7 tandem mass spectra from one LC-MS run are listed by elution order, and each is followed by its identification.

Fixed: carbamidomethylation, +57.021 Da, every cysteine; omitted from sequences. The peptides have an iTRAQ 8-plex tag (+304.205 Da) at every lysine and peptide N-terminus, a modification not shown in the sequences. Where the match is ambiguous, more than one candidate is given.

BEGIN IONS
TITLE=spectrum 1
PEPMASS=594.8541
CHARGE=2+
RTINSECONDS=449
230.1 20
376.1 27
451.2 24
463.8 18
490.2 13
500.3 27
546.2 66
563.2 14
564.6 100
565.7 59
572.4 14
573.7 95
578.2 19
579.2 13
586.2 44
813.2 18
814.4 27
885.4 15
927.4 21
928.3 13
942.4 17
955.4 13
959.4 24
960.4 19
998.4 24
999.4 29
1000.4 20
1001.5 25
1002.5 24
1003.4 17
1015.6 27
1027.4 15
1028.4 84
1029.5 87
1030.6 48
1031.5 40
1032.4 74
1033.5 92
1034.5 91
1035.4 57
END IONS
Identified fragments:
  813.2 y8
  376.1 b1 +A
  490.2 b3 +GG
  814.4 b6 +PNI
  927.4 b7 +L
  586.2 precursor-H2O(2+)
  928.3 b7+i
Likeliest peptide: AGGPNILSR (strong)
From protein: Delta-1-pyrroline-5-carboxylate dehydrogenase, mitochondrial (PUT2, P07275)

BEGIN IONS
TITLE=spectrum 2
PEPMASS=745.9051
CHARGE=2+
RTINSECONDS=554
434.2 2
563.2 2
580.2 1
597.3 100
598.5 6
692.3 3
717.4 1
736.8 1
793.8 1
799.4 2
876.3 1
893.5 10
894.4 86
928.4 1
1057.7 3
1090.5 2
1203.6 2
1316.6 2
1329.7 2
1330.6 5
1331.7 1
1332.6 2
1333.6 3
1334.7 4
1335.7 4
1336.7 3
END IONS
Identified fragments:
  597.3 y5
  1057.7 y9
  434.2 b1 +E
  563.2 b2 +E
  692.3 b3 +E
  894.4 b5 +SD
  1090.5 b7 +PV
  1203.6 b8 +I
  1316.6 b9 +I
  876.3 b5-H2O
  598.5 y5+i
Likeliest peptide: EEESDPVIIR (very strong)
From protein: Eukaryotic translation initiation factor 3 subunit A (RPG1, P38249)

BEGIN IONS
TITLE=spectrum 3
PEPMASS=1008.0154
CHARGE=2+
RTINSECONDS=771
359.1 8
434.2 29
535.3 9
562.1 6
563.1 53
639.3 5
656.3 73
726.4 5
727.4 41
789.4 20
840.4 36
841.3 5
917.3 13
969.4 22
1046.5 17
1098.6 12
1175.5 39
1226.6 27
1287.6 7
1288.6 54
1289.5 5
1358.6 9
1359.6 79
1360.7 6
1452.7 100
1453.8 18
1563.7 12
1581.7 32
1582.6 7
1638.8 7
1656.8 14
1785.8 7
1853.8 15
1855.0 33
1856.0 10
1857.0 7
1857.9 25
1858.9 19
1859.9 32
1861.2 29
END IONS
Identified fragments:
  359.1 y3 +PSR
  656.3 y6 +PSL
  727.4 y7 +A
  840.4 y8 +I
  969.4 y9 +E
  1098.6 y10 +E
  1226.6 y11 +Q
  1452.7 y13 +PE
  1581.7 y14 +E
  434.2 b1 +E
  563.1 b2 +E
  789.4 b4 +PE
  917.3 b5 +Q
  1046.5 b6 +E
  1175.5 b7 +E
  1288.6 b8 +I
  1359.6 b9 +A
  1656.8 b12 +PSL
  639.3 y6-NH3
  1563.7 y14-H2O
  1638.8 b12-H2O
  535.3 a2
  841.3 y8+i
  1289.5 b8+i
  1360.7 b9+i
  1453.8 y13+i
  1582.6 y14+i
Likeliest peptide: EEPEQEEIAPSLPSR (very strong)
From protein: Actin-binding protein (ABP1, P15891)

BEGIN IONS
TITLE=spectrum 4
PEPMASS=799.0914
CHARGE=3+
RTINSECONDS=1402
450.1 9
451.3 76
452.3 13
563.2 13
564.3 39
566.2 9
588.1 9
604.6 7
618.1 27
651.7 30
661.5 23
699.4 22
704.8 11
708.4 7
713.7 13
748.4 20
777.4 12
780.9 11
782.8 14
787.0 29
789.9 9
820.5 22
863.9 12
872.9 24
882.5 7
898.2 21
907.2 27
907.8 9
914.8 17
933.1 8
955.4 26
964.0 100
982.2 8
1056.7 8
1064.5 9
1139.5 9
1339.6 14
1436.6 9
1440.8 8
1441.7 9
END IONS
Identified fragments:
  451.3 y1 +K
  564.3 y2 +L
  882.5 y6
  1056.7 y8 +SS
  566.2 b2 +FN
  1139.5 b8
  1339.6 b10 +SL
  713.7 b11(2+) +S
  872.9 b15(2+)
  777.4 y5-H2O
  604.6 b9-H2O(2+)
  704.8 b11-H2O(2+)
  748.4 b12-H2O(2+)
  820.5 b14-H2O(2+)
  863.9 b15-H2O(2+)
  964.0 b17-H2O(2+)
  708.4 a4
  661.5 b10-H2O(2+) or b3-H2O
Likeliest peptide: FNIGDSNSSLSSSGSSLK (strong)
From protein: Putative oxidoreductase TDA3 (TDA3, P38758)

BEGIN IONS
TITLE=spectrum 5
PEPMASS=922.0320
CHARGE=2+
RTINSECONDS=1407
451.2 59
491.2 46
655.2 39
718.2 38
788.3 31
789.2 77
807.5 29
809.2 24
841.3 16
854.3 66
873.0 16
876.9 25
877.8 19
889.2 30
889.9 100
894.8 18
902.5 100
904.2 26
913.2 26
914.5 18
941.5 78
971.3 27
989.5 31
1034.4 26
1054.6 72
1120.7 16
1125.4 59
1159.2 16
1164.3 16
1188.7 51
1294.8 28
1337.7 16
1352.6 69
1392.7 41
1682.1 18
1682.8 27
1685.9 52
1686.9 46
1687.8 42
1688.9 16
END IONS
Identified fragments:
  451.2 y1 +K
  655.2 y3 +GF
  854.3 y5 +AQ
  941.5 y6 +S
  1054.6 y7 +I
  1125.4 y8 +A
  1352.6 y10 +NL
  491.2 b2 +AD
  718.2 b4 +NL
  789.2 b5 +A
  902.5 b6 +I
  989.5 b7 +S
  1188.7 b9 +AQ
  1392.7 b11 +GF
  971.3 b7-H2O
  913.2 precursor-H2O(2+)
Likeliest peptide: ADNLAISAQGFK (very strong)
From protein: Synaptobrevin homolog 2 (SNC2, P33328)

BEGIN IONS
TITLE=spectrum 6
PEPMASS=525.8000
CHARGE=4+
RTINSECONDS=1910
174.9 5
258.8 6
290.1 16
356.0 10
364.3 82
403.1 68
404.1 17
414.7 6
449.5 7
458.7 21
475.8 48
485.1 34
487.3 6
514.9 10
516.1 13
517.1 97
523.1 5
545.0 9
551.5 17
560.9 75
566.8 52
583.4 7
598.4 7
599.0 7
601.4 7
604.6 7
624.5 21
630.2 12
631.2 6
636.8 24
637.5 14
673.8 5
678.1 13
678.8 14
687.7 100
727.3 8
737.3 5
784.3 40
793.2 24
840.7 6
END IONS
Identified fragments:
  174.9 y1 +R
  290.1 y2 +D
  403.1 y3 +I
  516.1 y4 +L
  258.8 y4(2+)
  630.2 y5 +N
  727.3 y6 +P
  364.3 y6(2+)
  414.7 y7(2+) +T
  737.3 b4
  601.4 b8(2+)
  636.8 b9(2+) +A
  687.7 b10(2+) +T
  793.2 b12(2+) +PN
  545.0 y15(3+) or b7(2+)
  678.8 b10-H2O(2+) or b10-NH3(2+)
  404.1 y3+i
  631.2 y5+i
Likeliest peptide: YGVIVHDIATPNLIDR (very strong)
From protein: Mannose-1-phosphate guanyltransferase (PSA1, P41940)

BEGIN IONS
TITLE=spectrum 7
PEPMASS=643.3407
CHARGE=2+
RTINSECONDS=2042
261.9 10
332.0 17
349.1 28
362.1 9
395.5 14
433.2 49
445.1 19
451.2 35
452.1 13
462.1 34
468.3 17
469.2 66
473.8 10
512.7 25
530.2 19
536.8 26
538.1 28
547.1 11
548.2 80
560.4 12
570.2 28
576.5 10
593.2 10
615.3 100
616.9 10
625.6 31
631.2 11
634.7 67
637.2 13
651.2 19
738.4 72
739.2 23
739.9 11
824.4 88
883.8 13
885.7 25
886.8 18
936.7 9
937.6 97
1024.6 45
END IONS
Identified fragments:
  261.9 y2 +NE
  349.1 y3 +S
  462.1 y4 +L
  468.3 b1 +Y
  824.4 b4 +WGI
  937.6 b5 +L
  1024.6 b6 +S
  332.0 y3-NH3
  615.3 y6-NH3
  634.7 precursor-H2O(2+)
Likeliest peptide: YWGILSNE (strong)
From protein: Probable family 17 glucosidase SCW4 (SCW4, P53334)

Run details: Source species: Saccharomyces cerevisiae. The study presents a quality control platform for isobaric-tag (TMTpro) quantification built on a Triple Knock-Out yeast digest standard, in which knockout channels reveal ratio compression from ion interference. Labelled standard digests are acquired with different acquisition methods to compare interference and instrument performance. Yeast digests labelled with TMTpro following the SL-TMT protocol; analysed on Orbitrap Fusion/Fusion Lumos by real-time search SPS-MS3 or high-resolution MS2. Digestion enzyme: trypsin. Peptide fragmentation: CID. Fragment masses are of low resolution, good to about 0.5 m/z.